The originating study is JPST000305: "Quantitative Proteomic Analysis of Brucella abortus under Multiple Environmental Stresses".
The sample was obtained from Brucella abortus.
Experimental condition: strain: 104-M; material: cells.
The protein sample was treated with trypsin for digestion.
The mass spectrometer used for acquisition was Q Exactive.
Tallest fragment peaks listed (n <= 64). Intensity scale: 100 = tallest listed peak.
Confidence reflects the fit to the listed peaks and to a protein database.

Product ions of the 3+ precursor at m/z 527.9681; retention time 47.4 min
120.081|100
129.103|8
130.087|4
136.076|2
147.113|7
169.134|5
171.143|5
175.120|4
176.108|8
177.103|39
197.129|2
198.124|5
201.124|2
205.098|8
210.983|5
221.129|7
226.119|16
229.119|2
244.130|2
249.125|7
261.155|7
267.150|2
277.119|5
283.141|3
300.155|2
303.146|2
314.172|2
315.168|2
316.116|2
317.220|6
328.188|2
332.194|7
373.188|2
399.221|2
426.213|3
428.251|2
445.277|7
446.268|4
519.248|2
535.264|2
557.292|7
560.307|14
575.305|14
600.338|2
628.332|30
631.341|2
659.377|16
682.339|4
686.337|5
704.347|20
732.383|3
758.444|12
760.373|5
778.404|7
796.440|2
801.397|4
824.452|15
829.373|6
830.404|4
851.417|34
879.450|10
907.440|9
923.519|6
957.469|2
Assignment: KLDAEAPVVVDLANK
Reliability: secure, 99%
PTMs: none; Elemental formula: C70H120N18O23; Theoretical neutral mass: 1580.8774 Da; Mass error: +3.2 ppm; Share of listed intensity explained: 29%; Bond coverage: 10 of 14; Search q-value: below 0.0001; Order not shown by the fragments: K1-A4, P7-V8
Ions assigned:
120.081|100 <n/a>
129.103|8 <y1-H2O>
130.087|4 <y1-NH3>
136.076|2 <n/a>
147.113|7 <y1>
169.134|5 <n/a>
171.143|5 <n/a>
175.120|4 <n/a>
176.108|8 <n/a>
177.103|39 <n/a>
197.129|2 <n/a>
198.124|5 <n/a>
201.124|2 <n/a>
205.098|8 <n/a>
210.983|5 <n/a>
221.129|7 <n/a>
226.119|16 <n/a>
229.119|2 <n/a>
244.130|2 <y2-NH3>
249.125|7 <n/a>
261.155|7 <y2>
267.150|2 <n/a>
277.119|5 <n/a>
283.141|3 <n/a>
300.155|2 <LDA internal>
303.146|2 <n/a>
314.172|2 <VVD internal>
315.168|2 <y3-NH3>
316.116|2 <DAE internal>
317.220|6 <n/a>
328.188|2 <VDL internal>
332.194|7 <y3>
373.188|2 <n/a>
399.221|2 <n/a>
426.213|3 <n/a>
428.251|2 <b4>
445.277|7 <y4>
446.268|4 <n/a>
519.248|2 <n/a>
535.264|2 <n/a>
557.292|7 <b5>
560.307|14 <y5>
575.305|14 <n/a>
600.338|2 <a6>
628.332|30 <b6>
631.341|2 <n/a>
659.377|16 <y6>
682.339|4 <n/a>
686.337|5 <n/a>
704.347|20 <n/a>
732.383|3 <n/a>
758.444|12 <y7>
760.373|5 <n/a>
778.404|7 <n/a>
796.440|2 <n/a>
801.397|4 <n/a>
824.452|15 <b8>
829.373|6 <n/a>
830.404|4 <n/a>
851.417|34 <n/a>
879.450|10 <n/a>
907.440|9 <n/a>
923.519|6 <b9>
957.469|2 <n/a>
Probable co-eluting peptide: GFFEEEGIK (2+, m/z 528.26): b2 205.098, y3 317.220, y5 575.305, y6 704.347, y7 851.417